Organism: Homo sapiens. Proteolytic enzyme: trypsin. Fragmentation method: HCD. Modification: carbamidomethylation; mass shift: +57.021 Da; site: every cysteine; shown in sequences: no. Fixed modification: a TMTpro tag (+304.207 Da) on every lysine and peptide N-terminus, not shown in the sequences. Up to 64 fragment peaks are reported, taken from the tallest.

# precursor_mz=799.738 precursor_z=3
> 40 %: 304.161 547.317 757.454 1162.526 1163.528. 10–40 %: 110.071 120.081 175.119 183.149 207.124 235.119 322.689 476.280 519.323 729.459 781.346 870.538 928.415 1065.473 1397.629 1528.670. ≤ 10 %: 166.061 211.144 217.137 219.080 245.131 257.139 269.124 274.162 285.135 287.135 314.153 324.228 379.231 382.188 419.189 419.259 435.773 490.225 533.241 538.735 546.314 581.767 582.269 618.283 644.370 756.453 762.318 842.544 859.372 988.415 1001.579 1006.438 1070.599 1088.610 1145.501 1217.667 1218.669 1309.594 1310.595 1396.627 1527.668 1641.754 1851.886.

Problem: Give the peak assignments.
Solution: 175.12 y1 +R; 304.16 y2 +E; 419.19 y3 +D; 490.23 y4 +A; 618.28 y5 +Q; 781.35 y6 +Y; 928.42 y7 +F; 1065.47 y8 +H; 533.24 y8++; 1162.53 y9 +P; 581.77 y9++; 1309.59 y10 +F; 1396.63 y11 +S; 1527.67 y12 +M; 419.26 b1 +N; 476.28 b2 +G; 547.32 b3 +A; 644.37 b4 +P; 757.45 b5 +I; 870.54 b6 +I; 1001.58 b7 +M; 1088.61 b8 +S; 287.14 y2-NH3; 1145.50 y9-NH3; 1070.60 b8-H2O; 1217.67 b9-H2O; 519.32 a3; 729.46 a5; 842.54 a6; 183.15 internal PI-CO; 207.12 internal PH-CO; 211.14 internal PI; 217.14 internal IM-CO; 219.08 internal MS; 235.12 internal PH; 245.13 internal IM; 257.14 internal HF-CO; 285.14 internal HF; 324.23 internal PII; 382.19 internal FPH; 110.07 Imm-H; 120.08 Imm-F; 582.27 y9++ 13C; 1163.53 y9 13C; 1218.67 b9-H2O 13C; 1310.60 y10 13C; 1397.63 y11 13C; 1528.67 y12 13C

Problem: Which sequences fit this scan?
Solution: NGAPIIMSFPHFYQADER (confidence 99%)

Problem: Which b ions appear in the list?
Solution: b1, b2, b3, b4, b5, b6, b7 and b8.

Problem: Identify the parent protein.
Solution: Lysosome membrane protein 2 (SCARB2, Q14108), residues 331 to 348.